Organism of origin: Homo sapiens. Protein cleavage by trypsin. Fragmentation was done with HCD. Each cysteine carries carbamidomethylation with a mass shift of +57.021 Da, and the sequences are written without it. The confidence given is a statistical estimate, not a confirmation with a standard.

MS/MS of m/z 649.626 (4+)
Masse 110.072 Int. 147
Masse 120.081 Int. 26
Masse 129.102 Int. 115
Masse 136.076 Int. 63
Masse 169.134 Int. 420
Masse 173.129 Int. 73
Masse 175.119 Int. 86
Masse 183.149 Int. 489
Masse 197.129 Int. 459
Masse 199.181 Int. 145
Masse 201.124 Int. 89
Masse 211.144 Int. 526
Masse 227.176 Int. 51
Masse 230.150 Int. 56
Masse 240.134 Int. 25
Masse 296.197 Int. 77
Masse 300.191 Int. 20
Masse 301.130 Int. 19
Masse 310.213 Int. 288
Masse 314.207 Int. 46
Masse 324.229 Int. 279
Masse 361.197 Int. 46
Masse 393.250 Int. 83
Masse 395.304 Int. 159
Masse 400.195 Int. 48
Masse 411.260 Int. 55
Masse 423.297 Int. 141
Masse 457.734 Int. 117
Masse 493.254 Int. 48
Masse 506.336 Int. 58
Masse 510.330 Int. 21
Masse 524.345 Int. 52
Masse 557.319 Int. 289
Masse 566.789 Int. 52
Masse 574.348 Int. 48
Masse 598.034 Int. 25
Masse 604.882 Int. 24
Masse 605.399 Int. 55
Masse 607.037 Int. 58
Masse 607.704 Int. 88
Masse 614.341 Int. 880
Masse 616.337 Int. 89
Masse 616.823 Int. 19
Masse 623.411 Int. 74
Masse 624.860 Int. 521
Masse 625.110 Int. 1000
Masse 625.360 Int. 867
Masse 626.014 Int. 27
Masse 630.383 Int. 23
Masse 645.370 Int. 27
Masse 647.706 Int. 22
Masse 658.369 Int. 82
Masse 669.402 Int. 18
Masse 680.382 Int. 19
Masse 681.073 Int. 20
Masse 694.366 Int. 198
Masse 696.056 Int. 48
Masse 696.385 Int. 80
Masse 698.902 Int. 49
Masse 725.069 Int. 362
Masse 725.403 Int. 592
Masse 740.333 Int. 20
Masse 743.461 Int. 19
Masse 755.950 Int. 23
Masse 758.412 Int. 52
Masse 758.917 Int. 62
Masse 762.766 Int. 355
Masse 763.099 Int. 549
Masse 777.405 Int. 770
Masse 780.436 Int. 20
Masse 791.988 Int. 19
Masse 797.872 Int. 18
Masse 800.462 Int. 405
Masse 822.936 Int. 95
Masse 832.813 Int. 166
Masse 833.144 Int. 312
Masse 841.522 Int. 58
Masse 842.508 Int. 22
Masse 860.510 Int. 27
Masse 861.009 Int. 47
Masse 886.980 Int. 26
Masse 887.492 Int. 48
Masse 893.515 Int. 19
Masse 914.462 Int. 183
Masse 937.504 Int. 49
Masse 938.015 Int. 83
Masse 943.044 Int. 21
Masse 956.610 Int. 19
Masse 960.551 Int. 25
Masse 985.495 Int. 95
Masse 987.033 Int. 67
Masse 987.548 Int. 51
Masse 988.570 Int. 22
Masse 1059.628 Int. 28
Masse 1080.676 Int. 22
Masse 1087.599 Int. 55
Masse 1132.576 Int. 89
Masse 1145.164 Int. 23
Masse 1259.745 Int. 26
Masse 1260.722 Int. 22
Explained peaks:
175.119  y1
361.197  y2
557.319  y4
614.341  y5
777.405  y6
914.462  y7
457.734  y7 2+
985.495  y8
493.254  y8 2+
1132.576  y9
566.789  y9 2+
694.366  y12 2+
758.412  y13 2+
822.936  y14 2+
886.980  y15 2+
937.504  y16 2+
987.033  y17 2+
658.369  y17 3+
696.056  y18 3+
725.069  y19 3+
762.766  y20 3+
800.462  y21 3+
832.813  y22 3+
624.860  y22 4+
197.129  b2
310.213  b3
423.297  b4
510.330  b5
623.411  b6
1080.676  b10
604.882  b11 2+
841.522  b16 2+
607.037  b17 3+
680.382  b19 3+
605.399  b6-H2O
1059.628  b20-H2O 2+
169.134  a2
395.304  a4
645.370  precursor-NH3 4+
173.129  int. IS-CO
183.149  int. PL-CO
199.181  int. LI-CO
201.124  int. IS
211.144  int. PL
227.176  int. LI
230.150  int. TK
296.197  int. LIS-H2O
300.191  int. SIV
301.130  int. HY
314.207  int. LIS
324.229  int. PLI
411.260  int. PLIS
524.345  int. PLISI
110.072  imm(H)
120.081  imm(F)
136.076  imm(Y)
625.110  y22 4+ isotope
625.360  y22 4+ 2nd isotope
696.385  y18 3+ isotope
725.403  y19 3+ isotope
758.917  y13 2+ isotope
763.099  y20 3+ isotope
833.144  y22 3+ isotope
Sequence: VPLISIVTKEKGVVFAHYGPVWR 99%
Monoisotopic mass: 2594.4737 Da
Bond coverage: 19 of 22
Neutral mass: 2594.475 Da